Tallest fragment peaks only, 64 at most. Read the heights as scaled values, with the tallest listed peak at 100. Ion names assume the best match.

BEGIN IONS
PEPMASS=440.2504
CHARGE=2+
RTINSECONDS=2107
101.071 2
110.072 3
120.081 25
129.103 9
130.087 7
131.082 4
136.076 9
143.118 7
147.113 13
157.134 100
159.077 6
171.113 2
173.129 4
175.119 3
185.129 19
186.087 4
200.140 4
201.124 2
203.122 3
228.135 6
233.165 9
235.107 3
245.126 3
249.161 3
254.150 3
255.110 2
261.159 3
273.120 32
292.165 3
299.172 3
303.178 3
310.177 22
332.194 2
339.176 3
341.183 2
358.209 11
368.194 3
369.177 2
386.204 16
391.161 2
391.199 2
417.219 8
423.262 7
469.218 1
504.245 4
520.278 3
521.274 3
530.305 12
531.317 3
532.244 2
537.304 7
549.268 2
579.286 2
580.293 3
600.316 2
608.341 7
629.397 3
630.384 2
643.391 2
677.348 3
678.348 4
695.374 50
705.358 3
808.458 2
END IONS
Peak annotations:
y_1 +K	147.113
y_2 +Y	310.177
y_3 +L	423.262
y_4 +N	537.304
y_5 +A	608.341
y_6 +S	695.374
y_7 +L	808.458
b_2 +AL	185.129
y_1-H2O	129.103
y_1-NH3	130.087
y_2-H2O	292.165
y_4-NH3	520.278
y_6-NH3	678.348
b_3-H2O	254.150
a_2	157.134
internal-SA-CO	131.082
internal-SA	159.077
internal-LS-CO	173.129
internal-AN	186.087
internal-NL-CO	200.140
internal-LS	201.124
internal-NL	228.135
internal-SAN-H2O	255.110
internal-SAN	273.120
internal-ANL	299.172
internal-LSAN	386.204
internal-NLY	391.199
Y immonium	136.076
Possible sequences:
* ALSANLYK - confident
Mods: none | Formula: C40H66N10O12 | Share of listed intensity explained: 70% | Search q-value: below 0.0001 | Source protein: Aluminum tubes, isoform G (alt, Q960Y8) | Position in protein: 41-48 | Protein's organism: Drosophila melanogaster | Measured neutral mass: 878.486 Da

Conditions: Source species: Drosophila melanogaster. Protease: trypsin. Which instrument and fragmentation? Q Exactive and HCD.